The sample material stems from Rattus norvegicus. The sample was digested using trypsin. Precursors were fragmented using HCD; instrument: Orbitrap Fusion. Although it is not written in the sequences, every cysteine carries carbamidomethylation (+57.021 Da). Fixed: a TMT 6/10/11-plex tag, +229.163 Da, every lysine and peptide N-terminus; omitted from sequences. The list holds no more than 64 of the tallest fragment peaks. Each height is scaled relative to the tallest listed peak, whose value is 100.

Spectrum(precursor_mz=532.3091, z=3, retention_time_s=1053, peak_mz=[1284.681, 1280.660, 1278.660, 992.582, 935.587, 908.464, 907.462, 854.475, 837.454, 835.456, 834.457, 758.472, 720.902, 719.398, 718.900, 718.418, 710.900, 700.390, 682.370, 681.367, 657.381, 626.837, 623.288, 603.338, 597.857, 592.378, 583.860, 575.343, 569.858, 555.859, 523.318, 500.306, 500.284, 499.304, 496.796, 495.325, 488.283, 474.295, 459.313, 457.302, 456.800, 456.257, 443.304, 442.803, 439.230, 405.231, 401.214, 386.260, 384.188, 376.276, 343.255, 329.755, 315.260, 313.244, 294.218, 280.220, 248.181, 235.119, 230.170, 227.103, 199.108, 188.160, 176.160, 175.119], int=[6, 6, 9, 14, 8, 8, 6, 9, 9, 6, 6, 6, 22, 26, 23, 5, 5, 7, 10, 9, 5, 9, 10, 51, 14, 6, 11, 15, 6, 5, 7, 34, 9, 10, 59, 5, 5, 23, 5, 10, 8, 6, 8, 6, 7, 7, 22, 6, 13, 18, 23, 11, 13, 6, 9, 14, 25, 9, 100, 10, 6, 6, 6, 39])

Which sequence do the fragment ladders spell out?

The precursor ion at m/z 532.3091 carries charge 3+, so its neutral mass is 1593.905 Da.

y series | from C-terminus | start H2O + H+ (19.018):
y1 175.119: +156.101 = R
y3 401.214: +226.095 = possibly E + P (order not shown)
y4 758.472: +357.258 = K(+229.16)
y6 992.582: +234.110 = possibly A + Y, or F + S, or H + P (order not shown)
How far from the last y ion to MH+? 602.33 = a gap that this step does not resolve

Starting from a proton (1.007), the b series reads from the N-terminus:
b1 343.255: +342.248 = L/I with the terminal +229.16
b2 474.295: +131.040 = M
b3 603.338: +129.043 = E
b4 700.390: +97.052 = P
b5 837.454: +137.064 = H

Result: LMEPHK[226.095]R, incomplete where a mass is shown. L = Leu or Ile.

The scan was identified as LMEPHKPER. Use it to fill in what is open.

226.095: PE, 226.095 by calculation
Its calculated mass is 1593.907 Da, and the precursor gives 1593.905.

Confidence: 99%
What each peak is:
y1	175.119
y3	401.214
y4	758.472
y6	992.582
y6^2	496.796
y8^2	626.837
b1	343.255
b2	474.295
b3	603.338
b4	700.390
b5	837.454
b6^2	597.857
b8^2	710.900
y3-17	384.188
y6-17^2	488.283
a1	315.260
a3	575.343
internal-PHK	592.378
whole tag	230.170